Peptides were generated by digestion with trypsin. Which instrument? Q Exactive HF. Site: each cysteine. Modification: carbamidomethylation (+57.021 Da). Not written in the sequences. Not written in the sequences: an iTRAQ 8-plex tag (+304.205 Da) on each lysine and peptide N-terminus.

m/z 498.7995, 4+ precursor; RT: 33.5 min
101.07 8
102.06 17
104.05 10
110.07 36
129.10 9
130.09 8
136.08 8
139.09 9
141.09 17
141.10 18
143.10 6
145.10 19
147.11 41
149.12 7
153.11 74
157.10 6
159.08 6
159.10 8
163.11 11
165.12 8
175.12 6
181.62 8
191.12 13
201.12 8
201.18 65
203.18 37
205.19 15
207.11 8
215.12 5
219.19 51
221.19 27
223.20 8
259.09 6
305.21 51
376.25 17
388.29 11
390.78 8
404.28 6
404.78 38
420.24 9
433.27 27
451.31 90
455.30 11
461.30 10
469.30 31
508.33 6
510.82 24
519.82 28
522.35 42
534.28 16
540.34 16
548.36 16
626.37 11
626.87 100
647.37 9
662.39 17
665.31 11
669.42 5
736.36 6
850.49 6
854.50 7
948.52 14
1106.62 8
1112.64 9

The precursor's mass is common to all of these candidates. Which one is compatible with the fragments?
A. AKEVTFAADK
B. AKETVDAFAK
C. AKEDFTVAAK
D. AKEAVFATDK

Best fit: B
Count of matched b and y ions: 4 for A, 9 for B, 5 for C and 4 for D.

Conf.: 99%
Ions assigned:
  102.06 imm. E
  305.21 intact tag
  376.25 b1
  404.78 b2²⁺
  451.31 y1
  469.30 b3²⁺
  510.82 b4-H2O²⁺
  519.82 b4²⁺
  522.35 y2
  626.87 b6²⁺
  662.39 b7²⁺
  669.42 y3